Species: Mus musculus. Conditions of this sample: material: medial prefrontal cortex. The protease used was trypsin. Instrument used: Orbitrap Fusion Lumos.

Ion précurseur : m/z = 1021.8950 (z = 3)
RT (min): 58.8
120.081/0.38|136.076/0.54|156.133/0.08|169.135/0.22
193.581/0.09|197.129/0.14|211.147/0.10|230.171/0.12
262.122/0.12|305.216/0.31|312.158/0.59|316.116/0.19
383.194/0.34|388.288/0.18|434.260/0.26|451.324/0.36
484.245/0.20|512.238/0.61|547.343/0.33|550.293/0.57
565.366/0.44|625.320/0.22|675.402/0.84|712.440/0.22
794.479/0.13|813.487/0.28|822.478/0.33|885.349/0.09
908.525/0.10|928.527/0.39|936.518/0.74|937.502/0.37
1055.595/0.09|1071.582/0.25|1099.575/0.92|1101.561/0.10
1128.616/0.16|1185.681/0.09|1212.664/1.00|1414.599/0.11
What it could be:
  (+304.21)-ELQFNYIPVDAEIVSIDTFNK(+304.21)	very strong
Theoretical neutral mass: 3062.6461 Da; Share of listed intensity explained: 84%; Bond coverage: 13 of 20; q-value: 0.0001; Source protein: KICSTOR complex protein kaptin (Kptn, Q8VCX6); Taxon: Mus musculus; Measured neutral mass: 3062.663 Da; Residues the ladder does not order: P8-V14, S15-I16
Interpreted peaks: y1 = 451.324; y2 = 565.366; y3 = 712.440; y4 = 813.487; y5 = 928.527; y7 = 1128.616; b1 = 434.260; b2 = 547.343; b3 = 675.402; b4 = 822.478; b5 = 936.518; b6 = 1099.575; b7 = 1212.664; y16-H2O++ = 1055.595; a4 = 794.479; a5 = 908.525; a6 = 1071.582; PV-CO internal = 169.135; PV internal = 197.129; IP internal = 211.147; FN internal = 262.122; PVD internal = 312.158; DAE internal = 316.116; PVDA internal = 383.194; PVDAE internal = 512.238; PVDAEI internal = 625.320; F immonium = 120.081; Y immonium = 136.076; cleaved tag = 305.216